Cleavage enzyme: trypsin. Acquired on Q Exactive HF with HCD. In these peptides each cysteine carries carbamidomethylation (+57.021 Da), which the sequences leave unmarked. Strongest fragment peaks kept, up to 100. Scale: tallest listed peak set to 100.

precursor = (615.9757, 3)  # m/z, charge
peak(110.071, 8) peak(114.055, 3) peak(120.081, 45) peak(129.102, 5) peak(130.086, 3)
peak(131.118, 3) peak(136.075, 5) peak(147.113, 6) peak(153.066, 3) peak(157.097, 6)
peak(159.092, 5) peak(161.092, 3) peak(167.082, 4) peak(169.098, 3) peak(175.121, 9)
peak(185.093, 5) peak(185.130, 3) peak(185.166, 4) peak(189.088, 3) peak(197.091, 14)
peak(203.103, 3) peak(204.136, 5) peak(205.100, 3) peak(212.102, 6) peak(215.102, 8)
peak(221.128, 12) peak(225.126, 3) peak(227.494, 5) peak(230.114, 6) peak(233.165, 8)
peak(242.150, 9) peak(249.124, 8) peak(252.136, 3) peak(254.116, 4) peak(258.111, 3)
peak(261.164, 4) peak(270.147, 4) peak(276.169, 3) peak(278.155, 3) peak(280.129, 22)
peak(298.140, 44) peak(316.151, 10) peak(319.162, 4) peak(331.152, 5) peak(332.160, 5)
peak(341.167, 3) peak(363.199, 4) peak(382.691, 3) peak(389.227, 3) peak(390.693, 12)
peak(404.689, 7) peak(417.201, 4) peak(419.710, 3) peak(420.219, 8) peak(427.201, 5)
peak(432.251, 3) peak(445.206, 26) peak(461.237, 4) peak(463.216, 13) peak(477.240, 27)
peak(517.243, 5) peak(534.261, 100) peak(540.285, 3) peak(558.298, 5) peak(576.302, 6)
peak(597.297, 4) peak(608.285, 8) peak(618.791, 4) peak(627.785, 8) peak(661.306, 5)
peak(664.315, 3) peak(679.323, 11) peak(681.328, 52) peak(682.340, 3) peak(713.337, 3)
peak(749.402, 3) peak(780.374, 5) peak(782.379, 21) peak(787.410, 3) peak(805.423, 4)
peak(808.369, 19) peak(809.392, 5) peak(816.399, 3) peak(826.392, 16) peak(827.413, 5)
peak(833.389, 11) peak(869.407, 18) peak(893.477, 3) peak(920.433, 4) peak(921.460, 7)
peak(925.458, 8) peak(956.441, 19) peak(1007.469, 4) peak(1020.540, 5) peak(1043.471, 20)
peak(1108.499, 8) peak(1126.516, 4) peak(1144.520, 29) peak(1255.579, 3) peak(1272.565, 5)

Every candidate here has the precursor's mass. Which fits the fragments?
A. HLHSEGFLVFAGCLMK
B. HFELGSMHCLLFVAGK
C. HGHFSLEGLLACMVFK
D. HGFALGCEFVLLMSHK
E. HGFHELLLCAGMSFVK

Choose A, HLHSEGFLVFAGCLMK.

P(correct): 0.99
Peak identities: 110.071 H immonium | 120.081 F immonium | 129.102 y1-H2O | 130.086 y1-NH3 | 147.113 y1 | 278.155 y2 | 331.152 b6++ | 404.689 b7++ | 461.237 b8++ | 608.285 y5 | 661.306 b6 | 679.323 y6 | 780.374 a7 | 808.369 b7 | 826.392 y7 | 921.460 b8 | 925.458 y8 | 1020.540 b9